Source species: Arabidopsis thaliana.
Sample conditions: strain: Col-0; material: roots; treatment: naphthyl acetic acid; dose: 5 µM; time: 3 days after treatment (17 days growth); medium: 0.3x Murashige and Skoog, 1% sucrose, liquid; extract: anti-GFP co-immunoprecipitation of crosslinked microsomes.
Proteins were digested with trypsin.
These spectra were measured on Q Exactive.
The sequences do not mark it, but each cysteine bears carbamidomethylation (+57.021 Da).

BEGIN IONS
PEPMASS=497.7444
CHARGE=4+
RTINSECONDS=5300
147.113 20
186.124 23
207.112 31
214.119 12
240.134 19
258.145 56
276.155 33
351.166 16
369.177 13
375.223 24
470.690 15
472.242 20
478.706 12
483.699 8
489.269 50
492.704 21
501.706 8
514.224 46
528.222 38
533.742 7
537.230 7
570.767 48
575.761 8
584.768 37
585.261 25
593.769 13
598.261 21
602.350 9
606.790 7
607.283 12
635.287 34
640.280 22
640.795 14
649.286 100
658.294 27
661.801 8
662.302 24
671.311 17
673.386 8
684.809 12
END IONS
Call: EGLSFIETSALEALNVEK, carrying a calcium ion in place of two protons (+37.947 Da) at an undetermined site (about even)
Assignments: y1 = 147.11, y2-H2O = 258.15, y2 = 276.16, b4-H2O = 369.18, y3 = 375.22, y4-NH3 = 472.24, y4 = 489.27, y5 = 602.35, y11^2+ = 606.79, y12-H2O^2+ = 662.30, y12^2+ = 671.31, y6 = 673.39